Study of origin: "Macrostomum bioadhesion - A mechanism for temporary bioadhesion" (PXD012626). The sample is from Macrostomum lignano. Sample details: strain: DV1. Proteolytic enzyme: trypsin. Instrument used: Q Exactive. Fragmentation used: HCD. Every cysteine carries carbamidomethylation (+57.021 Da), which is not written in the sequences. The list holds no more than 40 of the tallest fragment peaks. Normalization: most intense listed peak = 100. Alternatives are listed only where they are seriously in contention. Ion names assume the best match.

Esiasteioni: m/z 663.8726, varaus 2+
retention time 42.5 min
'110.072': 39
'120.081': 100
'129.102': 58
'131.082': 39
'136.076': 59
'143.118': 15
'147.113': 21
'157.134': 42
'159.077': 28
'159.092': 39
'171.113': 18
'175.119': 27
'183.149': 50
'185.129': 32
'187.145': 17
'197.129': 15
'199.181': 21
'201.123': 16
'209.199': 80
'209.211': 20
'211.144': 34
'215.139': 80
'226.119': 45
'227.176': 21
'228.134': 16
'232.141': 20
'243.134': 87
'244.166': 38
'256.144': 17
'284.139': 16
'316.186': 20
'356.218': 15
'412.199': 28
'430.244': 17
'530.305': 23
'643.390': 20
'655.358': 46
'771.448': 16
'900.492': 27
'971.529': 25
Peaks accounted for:
- y1 +R, 175.119
- y2 +G, 232.141
- y5 +NAI, 530.305
- y6 +L, 643.390
- y7 +Q, 771.448
- y8 +E, 900.492
- y9 +A, 971.529
- b2 +LE, 243.134
- b3 +L, 356.218
- a2, 215.139
- precursor-NH3 2+, 655.358
Best hit: LELAEQLNAIGR
Match confidence: 0.99
Also possible: none close
Modifications: none
Formula: C57H99N17O19
Calculated monoisotopic mass: 1325.7303 Da
Mass error: +0.3 ppm
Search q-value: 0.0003
Neutral mass: 1325.731 Da
Residues the ladder does not order: L1-E2, N8-I10